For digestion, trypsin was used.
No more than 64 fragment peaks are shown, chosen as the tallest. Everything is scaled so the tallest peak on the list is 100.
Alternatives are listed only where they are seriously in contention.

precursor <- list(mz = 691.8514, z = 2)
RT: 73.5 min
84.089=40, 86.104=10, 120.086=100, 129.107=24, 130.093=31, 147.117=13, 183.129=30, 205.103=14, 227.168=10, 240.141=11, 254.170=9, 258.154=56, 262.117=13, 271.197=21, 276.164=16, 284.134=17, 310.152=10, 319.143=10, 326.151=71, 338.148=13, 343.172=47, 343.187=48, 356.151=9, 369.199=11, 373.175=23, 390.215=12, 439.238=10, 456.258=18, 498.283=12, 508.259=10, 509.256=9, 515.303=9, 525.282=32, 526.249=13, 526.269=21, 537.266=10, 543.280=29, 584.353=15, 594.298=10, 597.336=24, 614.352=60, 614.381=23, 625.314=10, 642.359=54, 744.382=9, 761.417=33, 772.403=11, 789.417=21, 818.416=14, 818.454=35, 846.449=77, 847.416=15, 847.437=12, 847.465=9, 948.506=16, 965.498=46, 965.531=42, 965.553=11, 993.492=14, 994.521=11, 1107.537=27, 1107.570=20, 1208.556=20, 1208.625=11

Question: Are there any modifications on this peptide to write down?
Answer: No modifications to list.

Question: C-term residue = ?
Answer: Lysine, i.e. K.

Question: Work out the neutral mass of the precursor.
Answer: Mass (neutral) 1381.688 Da, computed as (m/z − 1.00728) × 2.

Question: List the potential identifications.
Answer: RADLSVFGFNEK
Match confidence: 99%

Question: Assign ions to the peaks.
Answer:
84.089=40 ?, 86.104=10 ?, 120.086=100 ?, 129.107=24 ?, 130.093=31 ?, 147.117=13 y1+, 183.129=30 ?, 205.103=14 ?, 227.168=10 ?, 240.141=11 ?, 254.170=9 ?, 258.154=56 y2-H2O+, 262.117=13 ?, 271.197=21 ?, 276.164=16 y2+, 284.134=17 ?, 310.152=10 ?, 319.143=10 int. GFN, 326.151=71 b3-NH3+, 338.148=13 ?, 343.172=47 b3+, 343.187=48 ?, 356.151=9 ?, 369.199=11 ?, 373.175=23 y3-NH3+, 390.215=12 ?, 439.238=10 b4-NH3+, 456.258=18 b4+, 498.283=12 ?, 508.259=10 ?, 509.256=9 ?, 515.303=9 a5+, 525.282=32 b5-H2O+, 526.249=13 ?, 526.269=21 b5-NH3+, 537.266=10 y4+, 543.280=29 b5+, 584.353=15 ?, 594.298=10 y5+, 597.336=24 ?, 614.352=60 ?, 614.381=23 ?, 625.314=10 b6-NH3+, 642.359=54 b6+, 744.382=9 ?, 761.417=33 ?, 772.403=11 b7-NH3+, 789.417=21 b7+, 818.416=14 ?, 818.454=35 a8+, 846.449=77 b8+, 847.416=15 ?, 847.437=12 ?, 847.465=9 b8+ isotope, 948.506=16 ?, 965.498=46 ?, 965.531=42 a9+, 965.553=11 ?, 993.492=14 b9+, 994.521=11 ?, 1107.537=27 ?, 1107.570=20 b10+, 1208.556=20 ?, 1208.625=11 y11-H2O+

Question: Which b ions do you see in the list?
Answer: b3, b4, b5, b6, b7, b8, b9 and b10.

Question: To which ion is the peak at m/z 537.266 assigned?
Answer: m/z 537.266 is identified as y4+, representing the last 4 residues (FNEK), charge 1+.

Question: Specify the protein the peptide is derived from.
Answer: Adenosine deaminase (HP_0267, O25046, Helicobacter pylori), residues 370 to 381.